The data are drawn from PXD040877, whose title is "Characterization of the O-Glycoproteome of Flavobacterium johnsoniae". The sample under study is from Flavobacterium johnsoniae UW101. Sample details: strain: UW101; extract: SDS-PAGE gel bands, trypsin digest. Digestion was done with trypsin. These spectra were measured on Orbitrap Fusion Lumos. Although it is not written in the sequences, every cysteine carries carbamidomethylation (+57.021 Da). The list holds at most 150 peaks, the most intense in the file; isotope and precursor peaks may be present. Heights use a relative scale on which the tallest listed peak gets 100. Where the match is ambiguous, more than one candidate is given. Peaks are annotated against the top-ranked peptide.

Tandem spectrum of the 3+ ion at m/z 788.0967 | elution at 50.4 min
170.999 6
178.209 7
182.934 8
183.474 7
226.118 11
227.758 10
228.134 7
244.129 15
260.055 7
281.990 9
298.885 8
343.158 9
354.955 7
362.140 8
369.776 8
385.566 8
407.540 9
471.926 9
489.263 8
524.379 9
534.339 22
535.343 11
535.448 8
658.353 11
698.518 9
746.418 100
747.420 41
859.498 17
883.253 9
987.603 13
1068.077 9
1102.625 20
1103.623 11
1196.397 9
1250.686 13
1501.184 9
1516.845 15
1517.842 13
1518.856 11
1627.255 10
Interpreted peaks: y4 534.339, y6 +PD 746.418, y7 +I 859.498, y8 +K 987.603, y9 +D 1102.625, y13 1516.845, y18^2 1068.077, b3 +GAV 228.134, b4 +D 343.158, DK internal 244.129, PVAFDK internal 658.353, y4 M+1 535.343, y6 M+1 747.420, y9 M+1 1103.623, y13 M+1 1517.842, y13 M+2 1518.856
Leading candidate: GAVDFLDKPVAFDKIPDVFLR
Certainty: fairly high, 90%
PTMs: none | Monoisotopic mass: 2361.2733 Da | Explained intensity: 61% | Species: Flavobacterium johnsoniae | Precursor neutral mass: 2361.268 Da | Residues whose order the peaks leave open: G1-V3, F5-K8, P9-F12, P16-D17, V18-R21